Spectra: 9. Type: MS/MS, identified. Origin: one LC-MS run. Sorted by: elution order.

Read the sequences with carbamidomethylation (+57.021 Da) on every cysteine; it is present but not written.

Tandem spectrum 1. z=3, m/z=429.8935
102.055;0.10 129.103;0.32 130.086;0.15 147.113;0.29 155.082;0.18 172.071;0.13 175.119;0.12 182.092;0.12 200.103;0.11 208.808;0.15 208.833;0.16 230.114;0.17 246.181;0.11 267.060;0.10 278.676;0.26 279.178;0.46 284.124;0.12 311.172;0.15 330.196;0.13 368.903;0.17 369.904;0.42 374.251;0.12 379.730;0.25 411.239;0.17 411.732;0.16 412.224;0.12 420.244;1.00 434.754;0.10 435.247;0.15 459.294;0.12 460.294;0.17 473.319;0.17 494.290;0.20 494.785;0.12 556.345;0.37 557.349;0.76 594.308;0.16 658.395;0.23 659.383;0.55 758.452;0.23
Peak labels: 102.055 -> Imm-E, 172.071 -> b2, 175.119 -> y1, 330.196 -> y6(2+), 374.251 -> y3, 379.730 -> y7(2+), 434.754 -> y8-18(2+), 435.247 -> y8-17(2+), 473.319 -> y4, 659.383 -> y6, 758.452 -> y7
First choice: NGETQVGEVAKR
Reliability: 99%
Competing matches: none in contention
Mass error: +0.6 ppm; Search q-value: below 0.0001

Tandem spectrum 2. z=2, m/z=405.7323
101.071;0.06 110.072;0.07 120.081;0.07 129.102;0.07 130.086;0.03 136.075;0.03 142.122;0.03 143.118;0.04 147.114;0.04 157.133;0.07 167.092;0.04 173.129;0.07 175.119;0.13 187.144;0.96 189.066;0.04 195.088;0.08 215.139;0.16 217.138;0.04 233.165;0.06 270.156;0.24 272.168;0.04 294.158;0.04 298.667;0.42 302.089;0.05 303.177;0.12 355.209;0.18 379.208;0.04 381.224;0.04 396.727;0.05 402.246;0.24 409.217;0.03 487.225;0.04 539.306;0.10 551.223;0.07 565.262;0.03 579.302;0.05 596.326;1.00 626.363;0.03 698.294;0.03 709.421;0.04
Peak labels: 101.071 -> Imm-Q, 110.072 -> Imm-H, 173.129 -> a2, 175.119 -> y1, 303.177 -> y2, 396.727 -> parent-18(2+)
First choice: SLGHLQR
Reliability: 85%
Competing matches: none in contention
Mass error: -0.9 ppm; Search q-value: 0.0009; From protein: DNA mismatch repair protein MutS (mutS, A0A3Q8CSI7)

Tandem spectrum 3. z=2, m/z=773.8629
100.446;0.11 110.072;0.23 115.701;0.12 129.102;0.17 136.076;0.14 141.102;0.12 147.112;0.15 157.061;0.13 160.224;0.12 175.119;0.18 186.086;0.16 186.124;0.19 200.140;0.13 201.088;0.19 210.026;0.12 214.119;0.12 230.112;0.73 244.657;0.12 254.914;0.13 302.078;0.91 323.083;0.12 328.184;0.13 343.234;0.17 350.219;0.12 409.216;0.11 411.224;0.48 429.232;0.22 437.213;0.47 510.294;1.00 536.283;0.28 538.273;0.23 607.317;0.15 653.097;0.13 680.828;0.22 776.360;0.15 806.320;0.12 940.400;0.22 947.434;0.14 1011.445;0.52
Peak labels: 110.072 -> Imm-H, 129.102 -> y1-18, 147.112 -> y1, 230.112 -> int ASA, 350.219 -> int IHV, 409.216 -> a4, 437.213 -> b4, 536.283 -> b5, 538.273 -> y4, 607.317 -> b6, 680.828 -> y12(2+), 940.400 -> y8, 1011.445 -> y9
First choice: ADIHVASADEPM[Oxidation]FK
Reliability: 90%
Competing matches: none in contention
Mass error: -1.4 ppm; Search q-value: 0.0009; From protein: GMP synthase [glutamine-hydrolyzing] (guaA, A0A3S6QRI0)

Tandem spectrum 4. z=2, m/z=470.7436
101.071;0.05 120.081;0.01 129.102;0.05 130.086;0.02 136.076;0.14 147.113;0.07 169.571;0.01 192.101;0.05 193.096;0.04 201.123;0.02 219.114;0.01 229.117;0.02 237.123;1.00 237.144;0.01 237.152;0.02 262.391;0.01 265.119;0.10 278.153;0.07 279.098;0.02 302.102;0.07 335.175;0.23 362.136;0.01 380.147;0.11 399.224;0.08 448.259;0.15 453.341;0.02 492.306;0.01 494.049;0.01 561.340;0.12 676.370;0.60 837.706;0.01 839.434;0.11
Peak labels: 129.102 -> y1-18, 130.086 -> y1-17, 136.076 -> Imm-Y, 147.113 -> y1, 201.123 -> int DI-28, 229.117 -> int DI, 237.123 -> a2, 265.119 -> b2, 278.153 -> y2, 279.098 -> int YD, 335.175 -> y3, 362.136 -> b3-18, 380.147 -> b3, 399.224 -> int DIIG, 448.259 -> y4, 561.340 -> y5, 676.370 -> y6, 839.434 -> y7
First choice: TYDIIGMK
Reliability: 99%
Competing matches: none in contention
Mass error: -1.0 ppm; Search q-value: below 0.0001; From protein: Carbonate dehydratase (BSQ49_02150, A0A3S6QMD1)

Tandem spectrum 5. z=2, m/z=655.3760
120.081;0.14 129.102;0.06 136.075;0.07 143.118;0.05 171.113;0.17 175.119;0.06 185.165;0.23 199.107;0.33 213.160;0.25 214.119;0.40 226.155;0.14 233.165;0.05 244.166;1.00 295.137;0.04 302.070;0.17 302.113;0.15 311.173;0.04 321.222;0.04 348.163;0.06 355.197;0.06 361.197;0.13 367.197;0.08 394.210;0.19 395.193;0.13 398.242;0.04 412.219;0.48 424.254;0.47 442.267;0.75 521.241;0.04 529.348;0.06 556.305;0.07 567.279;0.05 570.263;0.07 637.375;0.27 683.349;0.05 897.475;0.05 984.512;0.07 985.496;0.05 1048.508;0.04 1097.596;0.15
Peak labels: 129.102 -> y1-18, 185.165 -> a2, 213.160 -> b2, 570.263 -> y5, 683.349 -> y6, 897.475 -> y8, 984.512 -> y9, 1097.596 -> y10
First choice: VLLSTIIHGNDK
Reliability: 90%
Competing matches: none in contention
Mass error: -2.1 ppm; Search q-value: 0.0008; From protein: Streptomycin biosynthesis protein StrF domain-containing protein (BSQ49_03985, A0A3S6QN82)

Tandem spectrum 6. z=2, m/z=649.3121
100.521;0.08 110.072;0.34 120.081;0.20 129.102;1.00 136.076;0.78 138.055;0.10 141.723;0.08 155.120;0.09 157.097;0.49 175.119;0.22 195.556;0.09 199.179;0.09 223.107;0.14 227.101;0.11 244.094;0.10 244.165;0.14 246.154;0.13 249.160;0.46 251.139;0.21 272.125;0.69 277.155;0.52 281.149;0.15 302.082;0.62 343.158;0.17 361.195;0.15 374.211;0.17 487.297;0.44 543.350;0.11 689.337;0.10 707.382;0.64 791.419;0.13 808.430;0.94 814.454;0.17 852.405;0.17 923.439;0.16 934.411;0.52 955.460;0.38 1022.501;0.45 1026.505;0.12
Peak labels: 129.102 -> a2, 136.076 -> Imm-Y, 157.097 -> b2, 175.119 -> y1, 246.154 -> y2, 249.160 -> int YL-28, 272.125 -> b3, 277.155 -> int YL, 343.158 -> b4, 374.211 -> y3, 487.297 -> y4, 707.382 -> y6, 791.419 -> y7-17, 808.430 -> y7, 955.460 -> y8, 1026.505 -> y9
First choice: GVDAM[Oxidation]TGYLQAR
Reliability: 99%
Competing matches: none in contention
Mass error: -2.8 ppm; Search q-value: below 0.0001; From protein: N-acetyldiaminopimelate deacetylase (BSQ49_08345, A0A3Q8CYX0)

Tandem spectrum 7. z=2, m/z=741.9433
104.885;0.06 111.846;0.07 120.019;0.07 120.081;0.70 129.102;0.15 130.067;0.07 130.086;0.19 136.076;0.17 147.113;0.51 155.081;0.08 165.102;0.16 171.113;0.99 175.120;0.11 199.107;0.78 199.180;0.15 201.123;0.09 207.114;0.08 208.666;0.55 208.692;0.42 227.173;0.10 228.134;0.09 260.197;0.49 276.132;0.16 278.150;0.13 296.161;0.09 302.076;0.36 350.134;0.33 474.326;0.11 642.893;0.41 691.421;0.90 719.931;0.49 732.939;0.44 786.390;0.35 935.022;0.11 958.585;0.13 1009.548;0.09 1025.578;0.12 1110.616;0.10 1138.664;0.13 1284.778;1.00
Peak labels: 129.102 -> y1-18, 130.086 -> y1-17, 147.113 -> y1, 171.113 -> a2, 199.107 -> b2, 199.180 -> int LL-28, 227.173 -> int LL, 260.197 -> y2, 278.150 -> b3-18, 296.161 -> b3, 474.326 -> y4, 642.893 -> y11(2+), 691.421 -> y12(2+), 732.939 -> parent-18(2+), 958.585 -> y8, 1009.548 -> b9, 1110.616 -> b10, 1284.778 -> y11
First choice: TPPTKEELLTLIK
Reliability: 99%
Competing matches: none in contention
Mass error: +1.0 ppm; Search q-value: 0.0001; From protein: Arsenate reductase (BSQ49_06990, A0A3Q8CDH4)

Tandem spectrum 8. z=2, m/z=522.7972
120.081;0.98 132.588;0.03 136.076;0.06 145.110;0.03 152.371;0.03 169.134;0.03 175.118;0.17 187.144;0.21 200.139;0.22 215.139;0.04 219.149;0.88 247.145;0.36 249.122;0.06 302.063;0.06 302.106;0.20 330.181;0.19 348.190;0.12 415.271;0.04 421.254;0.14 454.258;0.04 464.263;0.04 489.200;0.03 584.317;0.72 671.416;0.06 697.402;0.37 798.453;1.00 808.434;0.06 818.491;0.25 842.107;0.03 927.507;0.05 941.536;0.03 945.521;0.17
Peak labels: 120.081 -> Imm-F, 136.076 -> Imm-Y, 175.118 -> y1, 187.144 -> int TI-28, 215.139 -> int TI, 219.149 -> a2, 247.145 -> b2, 249.122 -> int FT, 330.181 -> b3-18, 348.190 -> b3, 421.254 -> y3, 464.263 -> y7-18(2+), 584.317 -> y4, 697.402 -> y5, 798.453 -> y6, 927.507 -> y7-18, 945.521 -> y7
First choice: VFTIYFVR
Reliability: 99%
Competing matches: none in contention
Mass error: -0.5 ppm; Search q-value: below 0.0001; From protein: Histidine phosphatase family protein (BSQ49_01085, A0A3Q8CC22)

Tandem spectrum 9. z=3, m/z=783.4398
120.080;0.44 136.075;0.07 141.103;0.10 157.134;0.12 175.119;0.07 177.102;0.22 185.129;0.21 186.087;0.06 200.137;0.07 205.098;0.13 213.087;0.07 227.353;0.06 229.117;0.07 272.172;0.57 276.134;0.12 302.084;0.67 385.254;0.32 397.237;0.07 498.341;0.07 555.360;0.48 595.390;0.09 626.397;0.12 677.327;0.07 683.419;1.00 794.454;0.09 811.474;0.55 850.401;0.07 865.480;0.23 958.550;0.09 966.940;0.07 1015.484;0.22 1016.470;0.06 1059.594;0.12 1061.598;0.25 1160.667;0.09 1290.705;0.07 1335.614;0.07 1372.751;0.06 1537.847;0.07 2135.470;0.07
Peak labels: 120.080 -> Imm-F, 157.134 -> a2, 175.119 -> y1, 185.129 -> b2, 186.087 -> int QG, 229.117 -> int VE, 272.172 -> y2, 276.134 -> int FQ, 385.254 -> y3, 498.341 -> y4, 555.360 -> y5, 626.397 -> y6, 683.419 -> y7, 794.454 -> y8-17, 811.474 -> y8, 865.480 -> b8, 958.550 -> y9, 1059.594 -> y10, 1061.598 -> b10, 1160.667 -> b11, 1372.751 -> b13-18
First choice: ALISETHLPVVETFQGAGIIPR
Reliability: 99%
Competing matches: none in contention
Mass error: +3.2 ppm; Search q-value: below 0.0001; From protein: Acetolactate synthase large subunit (BSQ49_01410, A0A3Q8CL59)

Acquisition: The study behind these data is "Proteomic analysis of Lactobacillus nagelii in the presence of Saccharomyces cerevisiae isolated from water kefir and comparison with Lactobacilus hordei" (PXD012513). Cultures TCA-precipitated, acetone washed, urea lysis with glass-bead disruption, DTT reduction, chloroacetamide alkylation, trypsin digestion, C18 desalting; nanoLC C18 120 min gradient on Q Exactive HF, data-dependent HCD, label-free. Proteolysis: trypsin. Spectra were acquired by HCD fragmentation; the instrument was Q Exactive HF.